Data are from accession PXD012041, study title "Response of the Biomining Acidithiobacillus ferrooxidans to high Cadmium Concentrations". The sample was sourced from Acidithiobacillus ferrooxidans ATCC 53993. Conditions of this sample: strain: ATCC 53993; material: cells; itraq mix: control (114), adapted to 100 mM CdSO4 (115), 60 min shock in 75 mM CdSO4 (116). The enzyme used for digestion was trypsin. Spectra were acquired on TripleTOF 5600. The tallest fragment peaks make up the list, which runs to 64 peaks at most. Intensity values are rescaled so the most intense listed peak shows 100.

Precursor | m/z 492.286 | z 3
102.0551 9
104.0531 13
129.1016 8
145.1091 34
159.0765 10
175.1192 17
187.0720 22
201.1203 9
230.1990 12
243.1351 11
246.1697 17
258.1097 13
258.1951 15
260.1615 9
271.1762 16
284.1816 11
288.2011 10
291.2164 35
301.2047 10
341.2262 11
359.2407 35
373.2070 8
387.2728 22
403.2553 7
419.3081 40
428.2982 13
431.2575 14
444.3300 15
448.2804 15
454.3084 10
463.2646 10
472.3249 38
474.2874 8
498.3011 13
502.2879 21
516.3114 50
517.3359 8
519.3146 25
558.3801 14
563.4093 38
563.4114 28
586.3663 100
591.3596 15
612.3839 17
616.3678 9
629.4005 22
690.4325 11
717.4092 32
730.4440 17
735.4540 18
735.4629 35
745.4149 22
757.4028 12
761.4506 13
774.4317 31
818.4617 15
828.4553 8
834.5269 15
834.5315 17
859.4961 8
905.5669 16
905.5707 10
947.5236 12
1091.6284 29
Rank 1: [iTRAQ4plex]-RFAPETLEVLR
ID confidence: 0.99
Monoisotopic mass: 1473.8425 Da; Backbone bonds with an ion: 10 of 10; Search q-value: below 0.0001; Order not fixed by the main ion series: none
Assignments:
ion	m/z
immonium E	102.0551
whole tag	145.1091
y_1	175.1192
b_3²⁺	260.1615
y_2-NH3	271.1762
y_2	288.2011
b_1	301.2047
b_5²⁺	373.2070
y_3	387.2728
b_2-NH3	431.2575
b_2	448.2804
y_4-H2O	498.3011
b_3-NH3	502.2879
y_4	516.3114
b_3	519.3146
b_4	616.3678
y_5	629.4005
y_6	730.4440
b_5	745.4149
b_6-H2O	828.4553
y_7	859.4961